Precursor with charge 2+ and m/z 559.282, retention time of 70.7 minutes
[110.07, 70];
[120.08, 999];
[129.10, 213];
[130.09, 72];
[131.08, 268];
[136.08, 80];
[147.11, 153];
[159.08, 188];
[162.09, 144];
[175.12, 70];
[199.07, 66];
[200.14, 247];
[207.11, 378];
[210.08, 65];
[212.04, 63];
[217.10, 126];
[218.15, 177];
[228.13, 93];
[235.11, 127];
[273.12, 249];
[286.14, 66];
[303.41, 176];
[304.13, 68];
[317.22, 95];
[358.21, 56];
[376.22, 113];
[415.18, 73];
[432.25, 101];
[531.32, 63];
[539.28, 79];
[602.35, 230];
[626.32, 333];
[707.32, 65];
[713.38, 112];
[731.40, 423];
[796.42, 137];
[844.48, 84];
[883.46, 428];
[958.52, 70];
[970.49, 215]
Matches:
1. FSSGISYSAAK (99%)
Molecular formula: C50H76N12O17
Explained intensity: 59%
Bonds covered: 8 of 10
Neutral mass: 1116.549 Da
Order not shown by the fragments: G4-I5, S8-A9
Fragment annotation:
imm F: 120.08
y1-18: 129.10
y1-17: 130.09
imm Y: 136.08
y1: 147.11
y2-18: 200.14
a2: 207.11
b2-18: 217.10
y2: 218.15
b2: 235.11
b3-18: 304.13
y4-18: 358.21
y4: 376.22
y5: 539.28
y6: 626.32
y8: 796.42
y9: 883.46
y10: 970.49
Likely also present: SANIEAVDVAK/2 at m/z 558.80, with b2 159.08, b3 273.12, y3 317.22, y4 432.25, y5 531.32, y6 602.35, y7 731.40, y8 844.48, y9 958.52

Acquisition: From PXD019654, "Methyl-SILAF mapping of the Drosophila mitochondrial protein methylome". The biological source of the sample is Drosophila melanogaster. For digestion, trypsin was used. Fragmented using HCD.